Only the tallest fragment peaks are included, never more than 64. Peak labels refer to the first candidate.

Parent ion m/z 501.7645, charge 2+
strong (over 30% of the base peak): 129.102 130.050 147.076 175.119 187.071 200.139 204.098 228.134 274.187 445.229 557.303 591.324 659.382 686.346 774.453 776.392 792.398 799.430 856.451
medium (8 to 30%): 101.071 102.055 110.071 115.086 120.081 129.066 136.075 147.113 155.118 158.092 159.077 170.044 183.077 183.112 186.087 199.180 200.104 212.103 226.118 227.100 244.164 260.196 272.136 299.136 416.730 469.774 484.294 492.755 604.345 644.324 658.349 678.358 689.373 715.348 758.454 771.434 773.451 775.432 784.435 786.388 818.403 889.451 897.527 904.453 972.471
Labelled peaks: 147.08 = y1 +Q | 204.10 = y2 +G | 557.30 = b5 | 686.35 = b6 +E | 799.43 = b7 +L | 856.45 = b8 +G | 129.07 = y1-H2O | 130.05 = y1-NH3 | 186.09 = y2-H2O | 187.07 = y2-NH3 | 658.35 = a6 | 771.43 = a7 | 492.76 = p-H2O²⁺ | 101.07 = Q immonium | 102.06 = E immonium
Suggested sequence: RIDTAELGQ
Posterior probability: 80%
Competing matches: RLDTAELGQ (15%)
Observed mass: 1001.514 Da

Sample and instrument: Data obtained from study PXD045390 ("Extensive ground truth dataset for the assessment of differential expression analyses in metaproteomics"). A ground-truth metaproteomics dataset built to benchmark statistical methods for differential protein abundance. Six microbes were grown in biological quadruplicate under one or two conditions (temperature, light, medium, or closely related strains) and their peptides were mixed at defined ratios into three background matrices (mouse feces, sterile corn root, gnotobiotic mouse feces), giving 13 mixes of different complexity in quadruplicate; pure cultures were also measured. Proteolysis was carried out with trypsin. Fragment spectra were generated by HCD and measured on Orbitrap Exploris 480.